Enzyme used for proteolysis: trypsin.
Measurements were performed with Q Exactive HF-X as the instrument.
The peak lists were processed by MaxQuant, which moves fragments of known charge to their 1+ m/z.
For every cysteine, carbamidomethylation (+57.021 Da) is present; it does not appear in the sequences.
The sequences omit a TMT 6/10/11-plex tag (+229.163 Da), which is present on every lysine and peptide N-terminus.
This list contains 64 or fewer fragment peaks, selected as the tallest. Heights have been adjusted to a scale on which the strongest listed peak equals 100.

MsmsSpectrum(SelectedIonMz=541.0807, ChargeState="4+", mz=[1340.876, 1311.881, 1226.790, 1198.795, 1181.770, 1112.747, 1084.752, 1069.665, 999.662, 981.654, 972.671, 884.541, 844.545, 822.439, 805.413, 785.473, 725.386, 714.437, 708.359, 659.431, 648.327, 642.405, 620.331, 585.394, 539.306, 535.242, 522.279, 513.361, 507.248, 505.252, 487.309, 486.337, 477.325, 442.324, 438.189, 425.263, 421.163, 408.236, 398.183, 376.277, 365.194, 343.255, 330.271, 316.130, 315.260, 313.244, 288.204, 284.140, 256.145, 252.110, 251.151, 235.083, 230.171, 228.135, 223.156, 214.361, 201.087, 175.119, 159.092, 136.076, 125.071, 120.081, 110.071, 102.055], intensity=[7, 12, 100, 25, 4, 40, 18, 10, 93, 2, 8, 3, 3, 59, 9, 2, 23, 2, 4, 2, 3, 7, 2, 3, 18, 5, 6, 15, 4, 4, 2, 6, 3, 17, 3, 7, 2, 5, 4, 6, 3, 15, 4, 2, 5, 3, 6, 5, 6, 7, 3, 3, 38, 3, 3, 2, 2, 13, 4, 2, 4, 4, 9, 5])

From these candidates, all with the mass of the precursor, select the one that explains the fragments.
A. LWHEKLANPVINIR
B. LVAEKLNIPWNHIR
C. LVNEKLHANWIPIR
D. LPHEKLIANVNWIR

B
Looking at matched b and y ions, we get 3 for A, 13 for B, 4 for C and 3 for D.

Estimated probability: 99%
Labelled peaks: 102.055 imm(E); 110.071 imm(H); 159.092 imm(W); 175.119 y1; 201.087 int AE; 223.156 int HI-CO; 228.135 int LN; 230.171 intact tag; 251.151 int HI; 252.110 int NH; 256.145 int PW-CO; 284.140 int PW; 288.204 y2; 315.260 a1; 343.255 b1; 365.194 int NHI; 398.183 int PWN; 408.236 y3-NH3; 425.263 y3; 438.189 int WNH; 442.324 b2; 487.309 int EK; 513.361 b3; 522.279 y4-NH3; 535.242 int PWNH; 539.306 y4; 585.394 int KLN; 642.405 b4; 648.327 int PWNHI; 708.359 y5-NH3; 714.437 int EKLN; 725.386 y5; 805.413 y6-NH3; 822.439 y6; 981.654 b5-H2O; 999.662 b5; 1084.752 a6; 1112.747 b6; 1198.795 a7; 1226.790 b7